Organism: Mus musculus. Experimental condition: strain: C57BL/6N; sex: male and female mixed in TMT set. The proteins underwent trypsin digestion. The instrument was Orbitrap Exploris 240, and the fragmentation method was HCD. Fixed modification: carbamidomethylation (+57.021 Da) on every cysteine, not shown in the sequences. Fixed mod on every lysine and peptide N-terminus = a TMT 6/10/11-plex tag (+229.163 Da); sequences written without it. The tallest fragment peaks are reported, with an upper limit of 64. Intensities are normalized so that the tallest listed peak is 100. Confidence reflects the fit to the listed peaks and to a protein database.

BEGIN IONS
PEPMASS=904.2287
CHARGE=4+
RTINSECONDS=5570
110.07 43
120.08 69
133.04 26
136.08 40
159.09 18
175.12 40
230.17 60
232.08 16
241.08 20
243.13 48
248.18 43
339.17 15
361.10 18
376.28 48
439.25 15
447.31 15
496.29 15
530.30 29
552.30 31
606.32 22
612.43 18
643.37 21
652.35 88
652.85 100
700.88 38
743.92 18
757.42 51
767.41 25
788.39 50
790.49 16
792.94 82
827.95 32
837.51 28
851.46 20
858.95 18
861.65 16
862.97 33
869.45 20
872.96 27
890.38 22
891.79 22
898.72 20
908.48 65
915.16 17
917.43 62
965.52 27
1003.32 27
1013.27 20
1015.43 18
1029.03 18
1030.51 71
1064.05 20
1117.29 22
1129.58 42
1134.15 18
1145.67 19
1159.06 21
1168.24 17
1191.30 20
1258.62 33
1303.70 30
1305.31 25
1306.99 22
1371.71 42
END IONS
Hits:
#1 LLHFSTFGGNPLACAIGSAVLEVIEEENLQR (confidence 0.90)
Modified residues: only the fixed ones
Calculated mass: 3612.8813 Da
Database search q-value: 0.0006
Source protein: Alanine--glyoxylate aminotransferase 2, mitochondrial (Agxt2, Q3UEG6)
Organism: Mus musculus
Measured neutral mass: 3612.886 Da
Order not shown by the fragments: L1-N10, I16-V20, N28-Q30
Peak labels: b10++ iso1 at 652.85, b10++ at 652.35, b13++ at 792.94, y8 at 1030.51, imm. F at 120.08, b15++ at 908.48, y7 at 917.43, tag ion at 230.17, b12++ at 757.42, y6 at 788.39, LE internal at 243.13, imm. H at 110.07, y11 at 1371.71, y9 at 1129.58, y1 at 175.12, b11++ at 700.88, y10 at 1258.62, b10 at 1303.70, y4 at 530.30, b14++ at 872.96, imm. C(cam) at 133.04, b19-NH3++ at 1064.05, AC internal at 232.08